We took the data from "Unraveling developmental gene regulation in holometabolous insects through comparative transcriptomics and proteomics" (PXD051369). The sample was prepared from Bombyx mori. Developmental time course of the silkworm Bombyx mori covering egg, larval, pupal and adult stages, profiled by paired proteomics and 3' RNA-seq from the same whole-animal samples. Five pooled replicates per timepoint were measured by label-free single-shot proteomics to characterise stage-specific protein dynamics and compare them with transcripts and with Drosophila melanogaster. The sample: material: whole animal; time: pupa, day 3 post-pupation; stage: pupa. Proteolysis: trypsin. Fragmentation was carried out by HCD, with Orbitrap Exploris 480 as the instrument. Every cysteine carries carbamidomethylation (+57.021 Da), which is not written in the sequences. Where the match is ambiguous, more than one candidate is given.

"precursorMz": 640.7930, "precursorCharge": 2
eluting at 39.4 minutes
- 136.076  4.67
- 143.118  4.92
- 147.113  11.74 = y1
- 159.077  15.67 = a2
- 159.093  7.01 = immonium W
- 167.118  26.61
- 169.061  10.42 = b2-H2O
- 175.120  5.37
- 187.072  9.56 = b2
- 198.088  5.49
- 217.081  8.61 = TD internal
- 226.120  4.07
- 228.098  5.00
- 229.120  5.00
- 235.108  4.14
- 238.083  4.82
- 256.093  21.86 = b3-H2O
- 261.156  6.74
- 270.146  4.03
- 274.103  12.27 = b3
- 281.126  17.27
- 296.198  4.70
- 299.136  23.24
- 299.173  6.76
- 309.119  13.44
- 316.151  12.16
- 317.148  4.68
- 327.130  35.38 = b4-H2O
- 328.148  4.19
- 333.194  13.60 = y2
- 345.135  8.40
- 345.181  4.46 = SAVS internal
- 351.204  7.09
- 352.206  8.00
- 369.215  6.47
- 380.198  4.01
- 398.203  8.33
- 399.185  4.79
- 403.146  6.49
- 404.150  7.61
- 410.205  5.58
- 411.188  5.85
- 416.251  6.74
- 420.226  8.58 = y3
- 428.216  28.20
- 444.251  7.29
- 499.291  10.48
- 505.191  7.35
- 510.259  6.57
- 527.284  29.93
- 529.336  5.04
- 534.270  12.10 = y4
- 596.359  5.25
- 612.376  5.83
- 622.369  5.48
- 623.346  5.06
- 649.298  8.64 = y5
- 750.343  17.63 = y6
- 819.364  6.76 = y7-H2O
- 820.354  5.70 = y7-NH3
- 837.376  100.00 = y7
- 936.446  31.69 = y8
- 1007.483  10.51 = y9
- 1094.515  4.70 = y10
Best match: EGSAVSTDNSWK
Reliability: 0.99
Theoretical neutral mass: 1279.5681 Da | Precursor mass error: +2.6 ppm | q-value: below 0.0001 | Observed mass: 1279.571 Da | Residues the ladder does not order: E1-G2